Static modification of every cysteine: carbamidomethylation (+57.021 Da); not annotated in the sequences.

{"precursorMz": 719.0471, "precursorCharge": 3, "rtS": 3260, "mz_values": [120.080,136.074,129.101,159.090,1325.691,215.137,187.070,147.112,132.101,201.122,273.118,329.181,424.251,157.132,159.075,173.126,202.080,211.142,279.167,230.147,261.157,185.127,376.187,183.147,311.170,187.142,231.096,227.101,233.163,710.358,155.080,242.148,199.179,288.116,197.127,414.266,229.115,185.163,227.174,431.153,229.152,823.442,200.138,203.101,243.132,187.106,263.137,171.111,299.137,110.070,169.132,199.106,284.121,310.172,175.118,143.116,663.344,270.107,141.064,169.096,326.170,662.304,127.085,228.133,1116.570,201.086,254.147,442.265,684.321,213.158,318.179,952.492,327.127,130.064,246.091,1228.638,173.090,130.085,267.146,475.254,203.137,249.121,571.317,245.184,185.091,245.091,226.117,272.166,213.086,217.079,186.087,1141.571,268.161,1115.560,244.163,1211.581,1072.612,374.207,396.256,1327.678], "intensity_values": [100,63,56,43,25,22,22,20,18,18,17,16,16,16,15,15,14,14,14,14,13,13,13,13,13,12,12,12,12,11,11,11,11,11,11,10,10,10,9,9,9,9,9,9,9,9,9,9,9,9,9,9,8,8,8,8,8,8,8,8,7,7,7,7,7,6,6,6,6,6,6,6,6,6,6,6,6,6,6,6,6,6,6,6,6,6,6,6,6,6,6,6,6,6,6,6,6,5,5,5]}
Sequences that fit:
  ADTEALTKPLYELSAELYK (99%)
Modified residues: none
Chemical formula: C98H155N21O33
Calculated mass: 2154.1096 Da
Mass error: +4.6 ppm
Intensity explained: 25%
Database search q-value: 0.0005
Order not fixed by the main ion series: A1-D2, E4-K8, S14-L17
Assigned peaks:
129.101: y1-H2O
130.085: y1-NH3
136.074: immonium Y
147.112: y1
159.075: a2
187.070: b2
270.107: b3-H2O
288.116: b3
310.172: y2
663.344: y11++
684.321: b7-H2O
710.358: y6
823.442: y7
952.492: y8
1115.560: y9
1116.570: y9 isotope
1228.638: y10
1325.691: y11

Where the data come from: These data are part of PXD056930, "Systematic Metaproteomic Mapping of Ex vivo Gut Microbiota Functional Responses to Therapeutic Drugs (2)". Conditions of this sample: organism: human gut metagenome; material: feces (ex vivo cultured gut microbiota). Protease: trypsin. Instrument: Orbitrap Exploris 480, HCD.